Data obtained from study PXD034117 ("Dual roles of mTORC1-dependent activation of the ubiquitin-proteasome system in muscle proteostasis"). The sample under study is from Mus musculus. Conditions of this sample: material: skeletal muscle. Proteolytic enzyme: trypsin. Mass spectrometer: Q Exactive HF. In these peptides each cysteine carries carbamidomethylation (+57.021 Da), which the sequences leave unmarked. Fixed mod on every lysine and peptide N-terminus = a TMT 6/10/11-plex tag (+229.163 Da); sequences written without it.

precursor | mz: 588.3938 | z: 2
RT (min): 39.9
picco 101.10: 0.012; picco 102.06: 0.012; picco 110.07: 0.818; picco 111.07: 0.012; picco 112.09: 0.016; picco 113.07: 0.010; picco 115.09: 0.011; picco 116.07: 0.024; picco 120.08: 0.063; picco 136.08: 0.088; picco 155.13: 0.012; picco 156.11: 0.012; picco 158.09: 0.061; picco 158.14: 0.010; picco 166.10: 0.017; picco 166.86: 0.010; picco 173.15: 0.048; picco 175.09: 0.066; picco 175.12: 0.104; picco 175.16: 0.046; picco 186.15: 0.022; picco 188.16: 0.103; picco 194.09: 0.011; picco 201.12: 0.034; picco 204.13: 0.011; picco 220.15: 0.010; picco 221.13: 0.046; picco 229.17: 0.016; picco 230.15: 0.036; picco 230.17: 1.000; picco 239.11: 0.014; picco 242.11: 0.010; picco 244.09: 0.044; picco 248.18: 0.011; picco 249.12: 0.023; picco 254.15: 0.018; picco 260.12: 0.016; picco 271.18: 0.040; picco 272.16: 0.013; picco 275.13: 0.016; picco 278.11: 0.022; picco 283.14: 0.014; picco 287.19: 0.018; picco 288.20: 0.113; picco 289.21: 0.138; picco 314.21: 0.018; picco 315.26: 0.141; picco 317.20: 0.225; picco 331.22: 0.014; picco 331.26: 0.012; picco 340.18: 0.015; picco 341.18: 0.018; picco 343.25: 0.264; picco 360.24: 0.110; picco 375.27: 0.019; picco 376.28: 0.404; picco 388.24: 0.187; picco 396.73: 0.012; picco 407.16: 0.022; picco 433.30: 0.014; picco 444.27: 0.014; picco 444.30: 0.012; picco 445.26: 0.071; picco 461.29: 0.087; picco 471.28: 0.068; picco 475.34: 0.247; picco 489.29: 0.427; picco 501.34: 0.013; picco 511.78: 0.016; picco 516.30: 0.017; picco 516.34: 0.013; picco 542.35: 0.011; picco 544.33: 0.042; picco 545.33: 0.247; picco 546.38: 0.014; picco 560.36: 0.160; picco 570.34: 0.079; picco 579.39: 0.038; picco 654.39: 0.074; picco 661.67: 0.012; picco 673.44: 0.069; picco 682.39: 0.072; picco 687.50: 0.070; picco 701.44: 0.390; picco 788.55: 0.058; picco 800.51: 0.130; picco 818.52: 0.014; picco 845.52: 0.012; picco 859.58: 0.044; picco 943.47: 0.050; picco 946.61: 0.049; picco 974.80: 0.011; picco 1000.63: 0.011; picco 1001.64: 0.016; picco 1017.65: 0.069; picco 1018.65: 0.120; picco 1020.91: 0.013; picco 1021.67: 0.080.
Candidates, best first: {"SATVLVK": 0.85}
PTMs: only the fixed ones | Calculated monoisotopic mass: 1174.7691 Da | Matched intensity: 50% | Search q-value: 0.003 | Taxon: Mus musculus
Marked peaks:
- 230.17: intact tag
- 254.15: internal ATV-H2O
- 272.16: internal ATV
- 289.21: a1+
- 314.21: internal TVL
- 317.20: b1+
- 360.24: a2+
- 376.28: y1+
- 388.24: b2+
- 461.29: a3+
- 471.28: b3-H2O+
- 475.34: y2+
- 489.29: b3+
- 570.34: b4-H2O+
- 579.39: precursor-H2O++
- 673.44: a5+
- 687.50: y4+
- 701.44: b5+
- 788.55: y5+
- 800.51: b6+
- 859.58: y6+